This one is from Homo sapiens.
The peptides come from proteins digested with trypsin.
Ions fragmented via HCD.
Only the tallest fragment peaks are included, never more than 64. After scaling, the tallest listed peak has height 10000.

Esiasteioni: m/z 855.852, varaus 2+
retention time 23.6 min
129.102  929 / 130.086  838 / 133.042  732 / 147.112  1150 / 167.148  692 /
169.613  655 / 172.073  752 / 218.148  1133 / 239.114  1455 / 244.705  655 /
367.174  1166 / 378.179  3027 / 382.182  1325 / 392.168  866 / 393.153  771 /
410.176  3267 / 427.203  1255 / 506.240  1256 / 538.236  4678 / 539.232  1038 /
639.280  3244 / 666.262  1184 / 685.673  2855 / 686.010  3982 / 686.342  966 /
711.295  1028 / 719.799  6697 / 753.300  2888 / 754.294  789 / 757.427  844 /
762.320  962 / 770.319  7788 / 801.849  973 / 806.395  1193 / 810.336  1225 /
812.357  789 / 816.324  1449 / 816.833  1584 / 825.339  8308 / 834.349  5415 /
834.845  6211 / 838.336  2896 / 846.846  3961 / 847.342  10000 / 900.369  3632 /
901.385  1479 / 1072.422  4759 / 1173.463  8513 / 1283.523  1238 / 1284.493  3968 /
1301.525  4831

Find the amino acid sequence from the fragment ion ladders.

The precursor sits at m/z 855.852 with charge 2+, so the neutral mass is 1709.689 Da.

y ladder, starting at 19.018 for water plus a proton, read from the C-terminus:
y1 147.112: +128.094 = K
y2 218.148: +71.036 = A
y3 378.179: +160.031 = C(+57.02)
y ion 506.240: +128.061 = possibly Q, or A + G
y ion 666.262: +160.022 = C(+57.02)
y ion 753.300: +87.038 = S
y ion 900.369: +147.069 = F
y ion 1072.422: +172.053 = possibly D + G
y ion 1173.463: +101.041 = T
y ion 1301.525: +128.062 = Q
Whole peptide (MH+) minus the last y ion: 409.17 = an open gap

b-ion ladder, read starting at the N-terminus, from a single proton (1.007):
b ion 172.073: +171.066 = possibly G + N
b ion 410.176: +238.103 = possibly H + T
b ion 538.236: +128.060 = Q
b ion 639.280: +101.044 = T

The steps fix <gap 171.066><gap 238.103>QT<gap 172.053>FSC[+57.0215]<gap 128.061>C[+57.0215]AK, where a mass stands for residues that they leave open.

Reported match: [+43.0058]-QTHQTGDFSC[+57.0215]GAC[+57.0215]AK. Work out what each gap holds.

171.066: [+43.0058]-Q, 171.064 by calculation
238.103: TH, 238.107 by calculation
172.053: GD, 172.048 by calculation
128.061: GA, 128.059 by calculation
Its calculated mass is 1709.689 Da, and the precursor gives 1709.689.

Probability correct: 0.99
Ions assigned:
  129.102 y1-H2O
  130.086 y1-NH3
  133.042 immonium C(cam)
  147.112 y1
  172.073 b1
  218.148 y2
  239.114 int TH
  367.174 int THQ
  378.179 y3
  382.182 a3
  392.168 b3-H2O
  393.153 b3-NH3
  410.176 b3
  506.240 y5
  538.236 b4
  639.280 b5
  666.262 y6
  719.799 y13++
  753.300 y7
  770.319 y14++
  846.846 parent-H2O++
  847.342 parent-NH3++
  900.369 y8
  1072.422 y10
  1173.463 y11
  1283.523 y12-H2O
  1284.493 y12-NH3
  1301.525 y12